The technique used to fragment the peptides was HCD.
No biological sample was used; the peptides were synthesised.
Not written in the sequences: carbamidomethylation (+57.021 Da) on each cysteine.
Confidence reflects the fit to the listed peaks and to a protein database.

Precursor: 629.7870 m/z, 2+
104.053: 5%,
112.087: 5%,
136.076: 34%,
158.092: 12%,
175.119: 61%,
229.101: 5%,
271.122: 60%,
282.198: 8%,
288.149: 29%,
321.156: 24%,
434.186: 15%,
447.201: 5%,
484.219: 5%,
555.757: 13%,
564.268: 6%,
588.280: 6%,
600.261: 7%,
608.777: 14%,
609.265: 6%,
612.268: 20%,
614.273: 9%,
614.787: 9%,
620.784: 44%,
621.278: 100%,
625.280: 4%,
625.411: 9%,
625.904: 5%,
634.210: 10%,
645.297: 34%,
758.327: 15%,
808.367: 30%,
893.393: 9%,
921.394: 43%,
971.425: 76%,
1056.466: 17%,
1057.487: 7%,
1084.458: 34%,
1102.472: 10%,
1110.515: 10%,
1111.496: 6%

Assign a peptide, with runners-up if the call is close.
* MRYYGSYYR	confident

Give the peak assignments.
- parent-NH3²⁺, 621.278
- y7, 971.425
- y1, 175.119
- b2-NH3, 271.122
- parent-H2O²⁺, 620.784
- b7, 921.394
- b8, 1084.458
- immonium Y, 136.076
- y5, 645.297
- y6, 808.367
- b2, 288.149
- y2-NH3, 321.156
- a8, 1056.466
- b3-NH3, 434.186
- b6, 758.327
- y8-NH3²⁺, 555.757
- y1-NH3, 158.092
- b4, 614.273
- a7, 893.393
- y8²⁺, 564.268
- y4, 588.280
- immonium R-NH3, 112.087
- immonium M, 104.053
- y3-NH3, 484.219

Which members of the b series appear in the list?
b2, b4, b6, b7 and b8.

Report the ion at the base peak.
The annotation at m/z 621.278 is parent-NH3²⁺, which stands for the whole peptide after loss of ammonia.

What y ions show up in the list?
y1, y4, y5, y6, y7 and y8.

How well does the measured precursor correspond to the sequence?
The computed m/z is 629.7873; the error is therefore -0.5 ppm.